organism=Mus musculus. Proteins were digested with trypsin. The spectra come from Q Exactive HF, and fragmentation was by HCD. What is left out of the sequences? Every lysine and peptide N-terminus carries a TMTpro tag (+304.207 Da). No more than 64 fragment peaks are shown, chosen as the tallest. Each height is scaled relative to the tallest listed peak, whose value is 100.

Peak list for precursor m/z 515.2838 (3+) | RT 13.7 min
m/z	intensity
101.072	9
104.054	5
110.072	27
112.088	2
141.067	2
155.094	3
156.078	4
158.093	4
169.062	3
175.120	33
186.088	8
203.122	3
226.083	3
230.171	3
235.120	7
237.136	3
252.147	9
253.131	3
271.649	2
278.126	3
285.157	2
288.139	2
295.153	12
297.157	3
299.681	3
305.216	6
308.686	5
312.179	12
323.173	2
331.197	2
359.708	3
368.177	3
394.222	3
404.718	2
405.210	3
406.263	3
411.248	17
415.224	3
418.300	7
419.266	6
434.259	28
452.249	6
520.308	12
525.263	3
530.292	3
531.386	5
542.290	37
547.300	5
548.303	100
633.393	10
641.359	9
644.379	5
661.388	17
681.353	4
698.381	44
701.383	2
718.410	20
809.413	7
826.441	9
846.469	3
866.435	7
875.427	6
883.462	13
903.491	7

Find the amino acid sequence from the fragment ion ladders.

The neutral mass is 1542.830 Da for the 3+ precursor at m/z 515.2838.

We read the y series from the C-terminus, starting from water plus a proton (19.018):
y1 175.120: +156.102 = R
y2 312.179: +137.059 = H
y3 411.248: +99.069 = V
y4 542.290: +131.042 = M
y5 641.359: +99.069 = V
y6 698.381: +57.022 = G
y7 826.441: +128.060 = Q
y8 883.462: +57.021 = G
Between the last y ion and the whole peptide (MH+): 660.37 = a stretch of undetermined residues

The b ions, taken from the N-terminus, build up from a proton (1.007):
b1 434.259: +433.252 = E with the terminal +304.21
b2 548.303: +114.044 = N
b3 661.388: +113.085 = L/I
b4 718.410: +57.022 = G
b5 846.469: +128.059 = Q
b6 903.491: +57.022 = G

The peptide matched here is ENLGQGVMVHR; its mass is calculated as 1542.826 Da. Note that the steps do not separate L from I.

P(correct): 90%
Annotation: 101.072 -> immonium Q, 104.054 -> immonium M, 110.072 -> immonium H, 112.088 -> immonium R-NH3, 158.093 -> y1-NH3, 175.120 -> y1, 186.088 -> int. GQ, 237.136 -> int. VH, 271.649 -> y4(2+), 285.157 -> int. NLG, 288.139 -> int. GVM, 295.153 -> y2-NH3, 305.216 -> tag ion, 312.179 -> y2, 368.177 -> int. MVH, 394.222 -> y3-NH3, 405.210 -> y7-NH3(2+), 406.263 -> a1, 411.248 -> y3, 434.259 -> b1, 520.308 -> a2, 525.263 -> y4-NH3, 530.292 -> b2-H2O, 542.290 -> y4, 548.303 -> b2, 633.393 -> a3, 641.359 -> y5, 661.388 -> b3, 681.353 -> y6-NH3, 698.381 -> y6, 701.383 -> b4-NH3, 718.410 -> b4, 809.413 -> y7-NH3, 826.441 -> y7, 846.469 -> b5, 866.435 -> y8-NH3, 883.462 -> y8, 903.491 -> b6